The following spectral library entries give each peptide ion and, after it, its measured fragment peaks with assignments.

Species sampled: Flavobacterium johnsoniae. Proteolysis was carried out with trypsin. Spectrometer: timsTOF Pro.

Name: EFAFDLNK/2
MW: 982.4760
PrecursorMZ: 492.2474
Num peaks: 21
220.099 8
298.138 31
303.063 18
339.667 43
341.143 30
384.071 24
420.235 19
460.165 21
462.682 26
483.209 29
489.269 37 y4+
490.231 12 FDLN internal
529.064 17
636.330 7 y5+
637.345 24
685.308 28
687.345 20
707.367 100 y6+
707.383 100
737.424 14
854.441 9 y7+
Probability correct: 0.99